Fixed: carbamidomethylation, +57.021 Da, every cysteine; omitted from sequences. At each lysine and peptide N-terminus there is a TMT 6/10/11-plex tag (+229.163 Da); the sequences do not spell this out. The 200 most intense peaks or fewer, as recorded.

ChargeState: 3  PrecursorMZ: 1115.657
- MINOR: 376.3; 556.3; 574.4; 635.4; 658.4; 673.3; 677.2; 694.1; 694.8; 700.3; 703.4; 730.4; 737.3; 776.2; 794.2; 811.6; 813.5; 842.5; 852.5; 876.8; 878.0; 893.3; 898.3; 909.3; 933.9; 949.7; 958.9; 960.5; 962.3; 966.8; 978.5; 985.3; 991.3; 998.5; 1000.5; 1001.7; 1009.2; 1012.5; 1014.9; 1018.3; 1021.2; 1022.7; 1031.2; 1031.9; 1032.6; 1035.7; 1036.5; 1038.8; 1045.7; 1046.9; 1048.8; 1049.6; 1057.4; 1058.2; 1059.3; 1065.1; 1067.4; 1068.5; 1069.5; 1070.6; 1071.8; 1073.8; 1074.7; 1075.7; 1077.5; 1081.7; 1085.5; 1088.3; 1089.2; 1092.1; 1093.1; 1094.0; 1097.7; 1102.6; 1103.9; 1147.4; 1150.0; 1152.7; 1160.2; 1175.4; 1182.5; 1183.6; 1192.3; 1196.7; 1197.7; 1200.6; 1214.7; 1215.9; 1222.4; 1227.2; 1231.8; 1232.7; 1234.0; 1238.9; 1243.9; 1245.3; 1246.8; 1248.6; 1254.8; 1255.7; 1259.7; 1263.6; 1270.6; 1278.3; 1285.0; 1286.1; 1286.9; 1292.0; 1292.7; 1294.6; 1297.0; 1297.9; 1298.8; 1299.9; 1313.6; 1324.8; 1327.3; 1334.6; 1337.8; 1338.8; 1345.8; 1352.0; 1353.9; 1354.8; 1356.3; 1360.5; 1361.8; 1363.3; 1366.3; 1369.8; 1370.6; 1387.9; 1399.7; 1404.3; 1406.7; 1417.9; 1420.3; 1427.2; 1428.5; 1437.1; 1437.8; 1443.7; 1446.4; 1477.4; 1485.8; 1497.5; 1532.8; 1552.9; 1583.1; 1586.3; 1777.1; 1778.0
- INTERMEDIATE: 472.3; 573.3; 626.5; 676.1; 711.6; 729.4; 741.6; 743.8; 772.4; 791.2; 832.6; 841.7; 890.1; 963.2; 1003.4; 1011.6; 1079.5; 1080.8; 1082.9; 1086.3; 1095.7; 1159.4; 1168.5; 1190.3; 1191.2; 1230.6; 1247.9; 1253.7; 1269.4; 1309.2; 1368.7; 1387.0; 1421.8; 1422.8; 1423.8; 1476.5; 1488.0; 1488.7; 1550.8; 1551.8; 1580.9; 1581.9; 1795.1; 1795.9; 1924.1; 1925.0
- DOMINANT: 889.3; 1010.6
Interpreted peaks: 472.3 is y4; 573.3 is y5; 729.4 is y7; 1010.6 is y10; 1196.7 is y12; 1253.7 is y13; 1324.8 is y14; 1421.8 is y15; 711.6 is y15++; 1550.8 is y16; 832.6 is y17++; 1038.8 is y21++; 673.3 is b5; 772.4 is b6; 1368.7 is b12; 1580.9 is b14; 791.2 is b14++; 1795.1 is b16; 898.3 is b16++; 1924.1 is b17; 1168.5 is b22++; 1309.2 is b25++; 1387.0 is b27++; 889.3 is b16-H2O++; 1159.4 is b22-H2O++; 574.4 is y5 iso1; 730.4 is y7 iso1; 1011.6 is y10 iso1; 1197.7 is y12 iso1; 1254.8 is y13 iso1; 1369.8 is b12 iso1; 1422.8 is y15 iso1; 1551.8 is y16 iso1; 1581.9 is b14 iso1; 1795.9 is b16 iso1; 1925.0 is b17 iso1
Candidate: VLGSSVPLEASVLVTIEPAGSVPALGVTPTVR
Estimated confidence: secure, 98%
Competing matches: n/a
Formula: C148[13C]4H259N36[15N]O46; Share of listed intensity explained: 36%; Bond coverage: 15 of 31; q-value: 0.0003; From protein: Basement membrane-specific heparan sulfate proteoglycan core protein (HSPG2, P98160); Measured neutral mass: 3343.949 Da; Stretches of unproven order: V1-S5, P7-S11, L13-V14, S21-V22, P23-L25, G26-V27, P29-R32

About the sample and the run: Sample source (organism): Homo sapiens. Conditions of this sample: material: formalin-fixed paraffin-embedded tumour tissue; clinical group: soft tissue sarcoma; mixed: 10 sarcoma patient samples plus pooled reference; fraction: high-pH fraction 04. Digest: trypsin. Fragment spectra were generated by CID and measured on Orbitrap Fusion Lumos. Low-resolution MS/MS; allow 0.5 m/z on fragment masses.